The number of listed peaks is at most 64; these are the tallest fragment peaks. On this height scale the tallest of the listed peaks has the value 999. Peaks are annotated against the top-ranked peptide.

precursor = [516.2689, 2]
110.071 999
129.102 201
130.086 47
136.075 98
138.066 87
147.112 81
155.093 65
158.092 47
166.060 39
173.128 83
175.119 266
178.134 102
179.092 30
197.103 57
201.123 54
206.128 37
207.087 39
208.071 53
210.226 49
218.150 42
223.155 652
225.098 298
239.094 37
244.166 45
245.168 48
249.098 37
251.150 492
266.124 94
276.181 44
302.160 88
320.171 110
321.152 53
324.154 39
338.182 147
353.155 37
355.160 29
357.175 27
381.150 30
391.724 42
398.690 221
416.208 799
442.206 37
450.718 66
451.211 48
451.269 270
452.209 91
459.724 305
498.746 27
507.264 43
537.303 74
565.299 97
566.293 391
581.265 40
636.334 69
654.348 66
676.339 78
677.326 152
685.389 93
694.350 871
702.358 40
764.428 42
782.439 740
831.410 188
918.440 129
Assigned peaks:
ion	m/z
y1+	175.119
y3+	451.269
y4+	566.293
y6+	831.410
y6++	416.208
y7+	918.440
y7++	459.724
b2+	201.123
b3+	338.182
b5+	581.265
b6+	694.350
y1-NH3+	158.092
y2-NH3+	321.152
y7-H2O++	450.718
y7-NH3++	451.211
b3-H2O+	320.171
b6-H2O+	676.339
b6-NH3+	677.326
a2+	173.128
precursor-H2O++	507.264
int(SH-CO)	197.103
int(SH-H2O)	207.087
int(SH)	225.098
int(HQ)	266.124
int(SHQ)	353.155
int(QDL)	357.175
int(HQD)	381.150
imm(H)	110.071
imm(Y)	136.075
Top candidate: LSHQDLYR (confidence 99%)
Modifications: none
Molecular formula: C45H70N14O14
Calculated mass: 1030.5196 Da
Precursor mass error: +3.5 ppm
Backbone bonds with an ion: 7 of 7
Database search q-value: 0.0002
Measured neutral mass: 1030.523 Da
Residues whose order the peaks leave open: none

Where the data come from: Digestion: trypsin. Note that the instrument was Q Exactive HF.